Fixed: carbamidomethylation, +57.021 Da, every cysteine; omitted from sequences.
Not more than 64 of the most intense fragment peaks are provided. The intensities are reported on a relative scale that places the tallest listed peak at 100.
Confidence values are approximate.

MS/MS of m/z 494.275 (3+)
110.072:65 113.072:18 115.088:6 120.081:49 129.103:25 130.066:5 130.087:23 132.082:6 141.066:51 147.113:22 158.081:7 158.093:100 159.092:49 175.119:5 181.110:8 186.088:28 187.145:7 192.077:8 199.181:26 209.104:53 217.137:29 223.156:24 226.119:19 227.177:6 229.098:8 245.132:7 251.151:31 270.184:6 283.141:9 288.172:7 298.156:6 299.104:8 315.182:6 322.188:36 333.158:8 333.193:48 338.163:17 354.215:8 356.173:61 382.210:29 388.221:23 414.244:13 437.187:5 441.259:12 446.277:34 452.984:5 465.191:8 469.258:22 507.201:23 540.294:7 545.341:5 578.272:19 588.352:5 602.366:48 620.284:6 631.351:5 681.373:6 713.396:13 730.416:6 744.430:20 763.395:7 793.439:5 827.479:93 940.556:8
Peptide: NAFAHLPQGVIWK - confident
PTMs: none
Chemical formula: C71H105N19O16
Matched intensity: 71%
Cleavages seen: 10 of 12
Protein: UDP-glucuronosyltransferase 3A2 (UGT3A2, Q3SY77)
Position in protein: 318-330
Species: Homo sapiens
Residues the ladder does not order: N1-A2, A4-H5
Ion assignments: [(110.07, "immonium H"), (120.08, "immonium F"), (129.10, "y1-H2O+"), (130.09, "y1-NH3+"), (147.11, "y1+"), (158.09, "a2+"), (159.09, "immonium W"), (181.11, "internal-AH-CO"), (186.09, "b2+"), (209.10, "internal-AH"), (223.16, "internal-HL-CO"), (226.12, "internal-PQ"), (251.15, "internal-HL"), (270.18, "internal-GVI"), (283.14, "internal-PQG"), (315.18, "y2-H2O+"), (322.19, "internal-AHL"), (333.16, "b3+"), (333.19, "y2+"), (356.17, "internal-FAH"), (382.21, "internal-PQGV"), (414.24, "y7++"), (446.28, "y3+"), (469.26, "internal-FAHL"), (545.34, "y4+"), (602.37, "y5+"), (681.37, "internal-PQGVIW"), (713.40, "y6-NH3+"), (730.42, "y6+"), (827.48, "y7+"), (940.56, "y8+")]

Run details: Organism(s): Homo sapiens. Acquired with HCD fragmentation.